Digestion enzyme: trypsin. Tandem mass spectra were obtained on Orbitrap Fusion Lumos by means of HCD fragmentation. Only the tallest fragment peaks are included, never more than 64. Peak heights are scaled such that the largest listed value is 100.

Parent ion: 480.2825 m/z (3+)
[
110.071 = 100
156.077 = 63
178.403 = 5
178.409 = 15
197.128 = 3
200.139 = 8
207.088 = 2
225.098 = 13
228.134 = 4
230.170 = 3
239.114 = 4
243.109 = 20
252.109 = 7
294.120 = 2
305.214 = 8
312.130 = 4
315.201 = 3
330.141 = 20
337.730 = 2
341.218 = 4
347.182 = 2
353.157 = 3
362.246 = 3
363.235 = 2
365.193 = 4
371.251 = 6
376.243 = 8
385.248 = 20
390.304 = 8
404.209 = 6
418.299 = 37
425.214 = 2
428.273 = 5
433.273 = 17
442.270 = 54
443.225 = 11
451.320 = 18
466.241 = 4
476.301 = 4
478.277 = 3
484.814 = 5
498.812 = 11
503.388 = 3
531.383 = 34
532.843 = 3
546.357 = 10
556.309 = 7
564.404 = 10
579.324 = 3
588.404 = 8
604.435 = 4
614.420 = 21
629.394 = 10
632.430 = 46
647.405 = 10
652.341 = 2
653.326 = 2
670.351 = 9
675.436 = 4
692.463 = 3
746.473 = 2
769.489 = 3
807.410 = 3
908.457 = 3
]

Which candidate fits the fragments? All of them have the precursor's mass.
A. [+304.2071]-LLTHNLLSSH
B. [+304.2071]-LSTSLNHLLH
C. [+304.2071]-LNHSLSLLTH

Which one? A, [+304.2071]-LLTHNLLSSH. Number of matched b and y ions: 16 for A, 2 for B and 2 for C.

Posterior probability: 99%
Fragment assignments: 110.071 imm(H), 156.077 y1, 200.139 internal-NL-CO, 225.098 y2-H2O, 228.134 internal-NL, 239.114 internal-TH, 243.109 y2, 252.109 internal-HN, 305.214 tag ion, 312.130 y3-H2O, 330.141 y3, 341.218 internal-NLL, 353.157 internal-THN, 365.193 internal-HNL, 376.243 b4-H2O 2+, 385.248 b4 2+, 390.304 a1, 404.209 y7 2+, 418.299 b1, 425.214 y4-H2O, 442.270 b5 2+, 443.225 y4, 466.241 internal-LTHN, 478.277 internal-HNLL, 498.812 b6 2+, 503.388 a2, 531.383 b2, 556.309 y5, 604.435 a3, 614.420 b3-H2O, 632.430 b3, 652.341 y6-H2O, 653.326 y6-NH3, 670.351 y6, 769.489 b4, 807.410 y7, 908.457 y8